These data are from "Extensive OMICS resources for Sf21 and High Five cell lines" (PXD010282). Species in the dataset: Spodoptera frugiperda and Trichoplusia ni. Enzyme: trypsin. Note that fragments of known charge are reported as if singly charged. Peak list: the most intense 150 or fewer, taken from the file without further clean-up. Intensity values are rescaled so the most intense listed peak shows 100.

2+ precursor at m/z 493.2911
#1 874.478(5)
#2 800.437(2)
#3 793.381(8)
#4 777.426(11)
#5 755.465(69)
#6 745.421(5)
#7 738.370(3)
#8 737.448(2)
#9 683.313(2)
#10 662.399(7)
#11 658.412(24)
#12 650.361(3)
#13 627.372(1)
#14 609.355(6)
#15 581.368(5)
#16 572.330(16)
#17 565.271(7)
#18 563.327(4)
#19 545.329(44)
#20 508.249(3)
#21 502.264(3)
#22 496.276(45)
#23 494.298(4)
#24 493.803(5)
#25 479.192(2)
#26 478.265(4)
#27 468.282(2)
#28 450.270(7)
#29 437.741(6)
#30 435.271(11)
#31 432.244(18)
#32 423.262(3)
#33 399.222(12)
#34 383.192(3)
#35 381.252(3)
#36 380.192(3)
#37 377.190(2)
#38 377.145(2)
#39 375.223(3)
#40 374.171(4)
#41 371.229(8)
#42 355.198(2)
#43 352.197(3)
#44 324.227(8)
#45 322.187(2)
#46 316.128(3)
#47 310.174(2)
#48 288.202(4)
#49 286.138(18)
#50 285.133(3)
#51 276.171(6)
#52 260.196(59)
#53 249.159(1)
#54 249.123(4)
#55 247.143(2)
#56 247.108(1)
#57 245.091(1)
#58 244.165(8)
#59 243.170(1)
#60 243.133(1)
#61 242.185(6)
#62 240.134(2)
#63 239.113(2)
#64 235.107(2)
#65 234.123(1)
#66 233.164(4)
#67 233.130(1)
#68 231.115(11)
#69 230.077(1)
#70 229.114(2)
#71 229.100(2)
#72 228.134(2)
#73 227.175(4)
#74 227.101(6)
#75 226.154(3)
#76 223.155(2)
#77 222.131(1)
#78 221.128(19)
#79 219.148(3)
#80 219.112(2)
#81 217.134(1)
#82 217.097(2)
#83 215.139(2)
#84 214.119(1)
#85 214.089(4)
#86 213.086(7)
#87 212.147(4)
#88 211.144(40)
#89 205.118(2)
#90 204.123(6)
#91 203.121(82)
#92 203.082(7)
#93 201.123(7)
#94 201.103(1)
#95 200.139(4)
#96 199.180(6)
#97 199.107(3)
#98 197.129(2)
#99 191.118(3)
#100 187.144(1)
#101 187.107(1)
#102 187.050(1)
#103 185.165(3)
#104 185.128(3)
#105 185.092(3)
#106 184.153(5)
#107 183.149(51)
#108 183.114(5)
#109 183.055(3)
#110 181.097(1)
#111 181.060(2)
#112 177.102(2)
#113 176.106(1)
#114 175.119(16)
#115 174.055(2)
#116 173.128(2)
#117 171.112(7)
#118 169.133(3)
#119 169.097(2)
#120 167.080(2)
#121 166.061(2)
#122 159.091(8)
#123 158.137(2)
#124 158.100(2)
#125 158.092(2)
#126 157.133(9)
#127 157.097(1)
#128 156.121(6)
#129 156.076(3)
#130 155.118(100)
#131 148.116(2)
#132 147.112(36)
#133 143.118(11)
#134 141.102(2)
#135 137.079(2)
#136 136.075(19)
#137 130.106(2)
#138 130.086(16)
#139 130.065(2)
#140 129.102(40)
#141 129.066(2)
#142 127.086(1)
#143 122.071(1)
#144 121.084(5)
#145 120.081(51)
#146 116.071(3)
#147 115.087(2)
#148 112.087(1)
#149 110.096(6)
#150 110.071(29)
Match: VMPLLGDIK (99%)
PTMs: none | Molecular formula: C45H80N10O12S | Error: -0.1 ppm | Intensity explained: 41% | Neutral mass: 984.568 Da
Labelled peaks: 203.121 (a2) | 755.465 (y7) | 260.196 (y2) | 496.276 (int(PLLGD)) | 545.329 (y5) | 129.102 (y1-H2O) | 147.112 (y1) | 658.412 (y6) | 286.138 (int(LGD)) | 432.244 (y4) | 130.086 (y1-NH3) | 399.222 (int(LLGD)) | 231.115 (b2) | 324.227 (int(PLL)) | 242.185 (y2-H2O) | 204.123 (a2 isotope) | 609.355 (int(PLLGDI)) | 381.252 (int(PLLG)) | 375.223 (y3) | 148.116 (y1 isotope) | 130.106 (y1-H2O isotope) | 737.448 (y7-H2O) | 243.170 (y2-NH3)